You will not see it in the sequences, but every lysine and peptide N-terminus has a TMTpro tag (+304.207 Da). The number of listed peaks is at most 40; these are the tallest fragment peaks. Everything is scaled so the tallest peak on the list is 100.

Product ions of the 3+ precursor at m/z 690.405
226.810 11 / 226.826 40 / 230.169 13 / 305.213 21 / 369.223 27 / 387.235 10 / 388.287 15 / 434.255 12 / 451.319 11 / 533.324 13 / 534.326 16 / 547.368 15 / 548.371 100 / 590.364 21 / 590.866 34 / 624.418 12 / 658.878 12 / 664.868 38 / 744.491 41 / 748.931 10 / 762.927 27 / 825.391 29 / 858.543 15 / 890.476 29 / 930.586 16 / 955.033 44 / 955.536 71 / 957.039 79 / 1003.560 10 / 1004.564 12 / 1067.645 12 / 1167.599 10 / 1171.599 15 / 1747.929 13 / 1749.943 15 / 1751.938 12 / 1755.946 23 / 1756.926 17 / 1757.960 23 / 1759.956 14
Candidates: {"EVLEDLHAGKPPR": "90%"}
Modified residues: only the fixed ones
Theoretical neutral mass: 2068.1926 Da
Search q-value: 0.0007
Species: Bdellovibrio bacteriovorus
Neutral mass: 2068.193 Da
Order not fixed by the main ion series: L3-D5, H7-A8, G9-K10, P11-R13
Annotated peaks:
369.223,y3+
858.543,y5+
590.364,y8++
434.255,b1+
533.324,b2+
890.476,b5+
1003.560,b6+
305.213,whole tag
1004.564,b6+ isotope

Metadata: The material is from Bdellovibrio bacteriovorus HD100. Sample conditions: strain: HD100 and K-12 MG1655; material: cell pellet; genotype: wild type; medium: Ca/HEPES buffer. The digesting enzyme was trypsin. Acquisition was done on Orbitrap Fusion Lumos.